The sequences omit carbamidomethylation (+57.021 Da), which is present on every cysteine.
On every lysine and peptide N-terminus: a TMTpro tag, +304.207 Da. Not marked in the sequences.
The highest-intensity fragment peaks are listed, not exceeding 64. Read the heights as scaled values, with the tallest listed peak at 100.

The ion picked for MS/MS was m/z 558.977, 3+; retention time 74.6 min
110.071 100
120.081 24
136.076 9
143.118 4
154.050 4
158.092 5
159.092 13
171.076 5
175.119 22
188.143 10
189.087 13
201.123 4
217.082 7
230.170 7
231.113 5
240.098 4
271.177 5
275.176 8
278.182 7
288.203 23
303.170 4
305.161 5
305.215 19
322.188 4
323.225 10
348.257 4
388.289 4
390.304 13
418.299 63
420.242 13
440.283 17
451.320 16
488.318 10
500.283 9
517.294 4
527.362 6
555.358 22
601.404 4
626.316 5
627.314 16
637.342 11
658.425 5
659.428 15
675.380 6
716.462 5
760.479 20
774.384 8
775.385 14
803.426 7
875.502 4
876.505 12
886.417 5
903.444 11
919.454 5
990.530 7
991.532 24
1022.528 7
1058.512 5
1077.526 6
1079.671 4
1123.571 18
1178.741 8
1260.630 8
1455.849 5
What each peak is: y1 +R (175.119), y2 +L (288.203), y4 +TV (488.318), y5 +L (601.404), y6 +G (658.425), b1 +I (418.299), b2 +H (555.358), b2(2+) (278.182), y1-NH3 (158.092), y2-NH3 (271.177), a1 (390.304), a2 (527.362), imm H (110.071), whole tag (305.215)
Best hit: IHMDDTGLTVLR 0.99
Modified residues: only the fixed ones; Calculated monoisotopic mass: 1673.9095 Da; Backbone bonds with an ion: 7 of 11; Organism: Rattus norvegicus; Order not shown by the fragments: M3-T6, T9-V10

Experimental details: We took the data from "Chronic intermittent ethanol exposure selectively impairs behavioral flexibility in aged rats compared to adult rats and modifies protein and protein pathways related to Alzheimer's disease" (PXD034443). The sample derives from Rattus norvegicus. The sample: material: hippocampus; time: young adult (8 weeks old at start); tmt mix: ethanol gavage and water gavage rats; fraction: 3. The enzyme used for digestion was trypsin. Spectra from Q Exactive HF.